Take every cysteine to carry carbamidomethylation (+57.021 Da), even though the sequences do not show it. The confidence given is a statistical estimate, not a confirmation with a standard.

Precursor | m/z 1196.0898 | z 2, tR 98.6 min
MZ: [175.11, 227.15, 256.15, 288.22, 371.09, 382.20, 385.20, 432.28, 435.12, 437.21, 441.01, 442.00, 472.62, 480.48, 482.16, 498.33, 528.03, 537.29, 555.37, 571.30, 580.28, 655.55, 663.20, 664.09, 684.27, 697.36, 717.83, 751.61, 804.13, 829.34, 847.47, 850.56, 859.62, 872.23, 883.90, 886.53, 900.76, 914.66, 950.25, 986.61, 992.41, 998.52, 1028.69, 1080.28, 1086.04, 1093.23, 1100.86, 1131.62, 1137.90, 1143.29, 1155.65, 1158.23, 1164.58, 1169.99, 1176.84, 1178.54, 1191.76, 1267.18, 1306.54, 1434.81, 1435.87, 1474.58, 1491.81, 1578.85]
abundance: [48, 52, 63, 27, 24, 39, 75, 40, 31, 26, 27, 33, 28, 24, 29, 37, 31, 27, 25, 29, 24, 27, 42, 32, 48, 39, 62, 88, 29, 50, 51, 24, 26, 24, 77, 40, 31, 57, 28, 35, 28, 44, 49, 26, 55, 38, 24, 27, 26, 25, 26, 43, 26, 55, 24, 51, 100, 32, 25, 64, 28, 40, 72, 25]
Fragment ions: {"y1": 175.11, "y2": 288.22, "y8": 998.52, "y12": 1434.81, "y12^2": 717.83, "y13": 1491.81, "y14": 1578.85, "b3": 256.15, "b5": 498.33, "b6": 555.37, "b7": 684.27, "b6-H2O": 537.29, "y12 M+1": 1435.87}
Possible peptides: {"AALIEGEESGPPELFDTEAFLR": "98%"}
Calculated monoisotopic mass: 2390.1642 Da
Mass error: +0.4 ppm
Intensity explained: 23%
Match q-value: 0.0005
From protein: Putative addiction module antidote protein, CopG/Arc/MetJ family (Mchl_1795, B7KUF3)
Observed mass: 2390.165 Da

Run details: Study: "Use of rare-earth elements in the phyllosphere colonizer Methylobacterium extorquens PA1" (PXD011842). Sample from Methylorubrum extorquens PA1. Experimental condition: strain: PA1; material: bacterial cells. Protease for the digest: trypsin. The instrument in this experiment was Orbitrap Fusion; ions were fragmented by HCD. The fragment scans are low resolution (about ±0.5 m/z).